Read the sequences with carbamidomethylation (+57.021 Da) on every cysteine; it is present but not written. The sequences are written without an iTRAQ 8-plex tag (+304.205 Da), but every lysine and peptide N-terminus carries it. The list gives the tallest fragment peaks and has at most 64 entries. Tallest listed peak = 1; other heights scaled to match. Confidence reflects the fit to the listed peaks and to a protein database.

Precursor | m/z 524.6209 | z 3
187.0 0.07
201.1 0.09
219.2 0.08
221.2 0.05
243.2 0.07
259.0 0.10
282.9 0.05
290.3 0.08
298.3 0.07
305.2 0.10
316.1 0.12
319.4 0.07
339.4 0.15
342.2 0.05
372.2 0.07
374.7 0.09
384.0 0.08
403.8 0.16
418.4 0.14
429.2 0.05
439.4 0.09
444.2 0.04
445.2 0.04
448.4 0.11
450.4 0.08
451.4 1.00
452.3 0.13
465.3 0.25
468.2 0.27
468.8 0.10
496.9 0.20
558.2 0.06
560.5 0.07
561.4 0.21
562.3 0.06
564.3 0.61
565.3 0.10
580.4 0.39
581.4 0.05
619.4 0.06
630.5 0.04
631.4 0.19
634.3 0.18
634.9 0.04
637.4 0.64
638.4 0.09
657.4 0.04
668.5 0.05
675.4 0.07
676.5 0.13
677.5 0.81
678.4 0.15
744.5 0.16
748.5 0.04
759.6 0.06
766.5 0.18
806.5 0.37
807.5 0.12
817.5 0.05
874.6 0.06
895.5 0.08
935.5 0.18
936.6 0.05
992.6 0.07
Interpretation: CVLEEGEK
Match probability: 99%
Formula: C53[13C]14H114N16[15N]2O22S; Monoisotopic mass: 1570.8486 Da; Intensity explained: 69%; Cleavages seen: 7 of 7; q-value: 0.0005
Explained peaks:
187.0 0.07 <unassigned>
201.1 0.09 <unassigned>
219.2 0.08 <unassigned>
221.2 0.05 <unassigned>
243.2 0.07 <unassigned>
259.0 0.10 <unassigned>
282.9 0.05 <unassigned>
290.3 0.08 <unassigned>
298.3 0.07 <unassigned>
305.2 0.10 <unassigned>
316.1 0.12 <unassigned>
319.4 0.07 <y3^2>
339.4 0.15 <b3^2>
342.2 0.05 <unassigned>
372.2 0.07 <unassigned>
374.7 0.09 <unassigned>
384.0 0.08 <unassigned>
403.8 0.16 <b4^2>
418.4 0.14 <unassigned>
429.2 0.05 <unassigned>
439.4 0.09 <y5-H2O^2>
444.2 0.04 <unassigned>
445.2 0.04 <unassigned>
448.4 0.11 <y5^2>
450.4 0.08 <unassigned>
451.4 1.00 <y1>
452.3 0.13 <y1 M+1>
465.3 0.25 <b1>
468.2 0.27 <b5^2>
468.8 0.10 <unassigned>
496.9 0.20 <b6^2>
558.2 0.06 <unassigned>
560.5 0.07 <unassigned>
561.4 0.21 <b7^2>
562.3 0.06 <unassigned>
564.3 0.61 <b2>
565.3 0.10 <b2 M+1>
580.4 0.39 <y2>
581.4 0.05 <y2 M+1>
619.4 0.06 <y3-H2O>
630.5 0.04 <unassigned>
631.4 0.19 <unassigned>
634.3 0.18 <unassigned>
634.9 0.04 <unassigned>
637.4 0.64 <y3>
638.4 0.09 <y3 M+1>
657.4 0.04 <unassigned>
668.5 0.05 <unassigned>
675.4 0.07 <unassigned>
676.5 0.13 <unassigned>
677.5 0.81 <b3>
678.4 0.15 <b3 M+1>
744.5 0.16 <unassigned>
748.5 0.04 <unassigned>
759.6 0.06 <unassigned>
766.5 0.18 <y4>
806.5 0.37 <b4>
807.5 0.12 <b4 M+1>
817.5 0.05 <unassigned>
874.6 0.06 <unassigned>
895.5 0.08 <y5>
935.5 0.18 <b5>
936.6 0.05 <b5 M+1>
992.6 0.07 <b6>

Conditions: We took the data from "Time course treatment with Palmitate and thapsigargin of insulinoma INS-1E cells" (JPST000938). The origin of the sample is Rattus rattus. For digestion, trypsin was used. Instrument: LTQ Orbitrap Velos, CID. Fragment masses are of low resolution, good to about 0.5 m/z.